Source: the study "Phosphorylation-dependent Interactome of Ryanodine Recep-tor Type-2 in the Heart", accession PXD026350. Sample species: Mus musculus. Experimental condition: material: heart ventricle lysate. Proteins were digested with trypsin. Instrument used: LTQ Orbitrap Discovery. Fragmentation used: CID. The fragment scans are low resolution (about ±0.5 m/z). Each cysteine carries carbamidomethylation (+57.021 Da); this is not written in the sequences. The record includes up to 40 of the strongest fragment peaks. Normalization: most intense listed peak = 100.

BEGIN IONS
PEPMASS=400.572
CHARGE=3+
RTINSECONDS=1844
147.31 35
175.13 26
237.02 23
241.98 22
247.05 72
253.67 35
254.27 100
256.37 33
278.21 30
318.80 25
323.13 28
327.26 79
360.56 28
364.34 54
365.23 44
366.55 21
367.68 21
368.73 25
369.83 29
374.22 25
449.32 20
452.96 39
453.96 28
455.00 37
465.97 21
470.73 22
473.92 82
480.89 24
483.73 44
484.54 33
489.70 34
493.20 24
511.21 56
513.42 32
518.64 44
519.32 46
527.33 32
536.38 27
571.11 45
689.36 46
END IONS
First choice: RPKEGLLQMK
How sure: 95%
Modified residues: none
Molecular formula: C52H94N16O14S
Calculated mass: 1198.6856 Da
Share of listed intensity explained: 32%
Cleavages seen: 5 of 9
Source protein: Ryanodine receptor 2 (Ryr2, E9Q401)
Protein's organism: Mus musculus
Observed mass: 1198.694 Da
Order taken from the database: R1-P2, K3-E4, G5-L6, L7-Q8
Annotated peaks:
mz,ion
147.31,y1
254.27,b2
256.37,b4(2+)
278.21,y2
473.92,y8(2+)
493.20,b4-H2O
511.21,b4
519.32,y4
527.33,b9(2+)
689.36,y6